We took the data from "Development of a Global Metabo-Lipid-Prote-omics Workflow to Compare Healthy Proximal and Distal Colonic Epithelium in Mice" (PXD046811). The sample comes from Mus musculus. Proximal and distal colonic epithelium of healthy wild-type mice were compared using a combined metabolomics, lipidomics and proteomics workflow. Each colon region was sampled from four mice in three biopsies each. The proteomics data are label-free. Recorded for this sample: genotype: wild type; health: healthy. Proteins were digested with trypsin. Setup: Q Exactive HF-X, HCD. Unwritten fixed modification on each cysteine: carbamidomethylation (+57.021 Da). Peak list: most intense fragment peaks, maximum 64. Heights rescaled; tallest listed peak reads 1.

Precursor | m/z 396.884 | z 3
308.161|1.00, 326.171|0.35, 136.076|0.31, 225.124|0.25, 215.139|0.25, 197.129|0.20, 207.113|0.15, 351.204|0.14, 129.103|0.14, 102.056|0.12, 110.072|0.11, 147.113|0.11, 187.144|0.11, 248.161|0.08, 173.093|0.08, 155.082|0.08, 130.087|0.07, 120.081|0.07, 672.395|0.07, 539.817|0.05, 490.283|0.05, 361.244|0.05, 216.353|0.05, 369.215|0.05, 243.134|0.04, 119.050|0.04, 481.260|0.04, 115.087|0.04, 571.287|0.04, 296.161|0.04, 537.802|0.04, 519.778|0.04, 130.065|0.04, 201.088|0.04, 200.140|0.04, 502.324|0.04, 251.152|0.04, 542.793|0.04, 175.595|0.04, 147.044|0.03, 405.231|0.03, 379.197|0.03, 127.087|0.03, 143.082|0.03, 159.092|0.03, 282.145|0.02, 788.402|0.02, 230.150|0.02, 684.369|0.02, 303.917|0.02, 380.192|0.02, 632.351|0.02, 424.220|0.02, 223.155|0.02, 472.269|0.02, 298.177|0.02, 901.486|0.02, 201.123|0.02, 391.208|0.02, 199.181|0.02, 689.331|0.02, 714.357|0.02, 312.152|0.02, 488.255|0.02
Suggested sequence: NLRWEELTK (very likely, 90%)
Modified residues: none | Calculated mass: 1187.6299 Da | Matched intensity: 16% | Cleavages seen: 6 of 8 | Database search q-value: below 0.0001 | Protein: Synemin (Synm, Q70IV5)
Labelled peaks:
* 129.103 = y1-H2O
* 102.056 = imm(E)
* 147.113 = y1
* 248.161 = y2
* 130.087 = y1-NH3
* 490.283 = y4
* 361.244 = y3
* 481.260 = y7^2
* 537.802 = y8^2
* 200.140 = a2
* 159.092 = imm(W)
* 230.150 = y2-H2O
* 391.208 = prec-NH3^3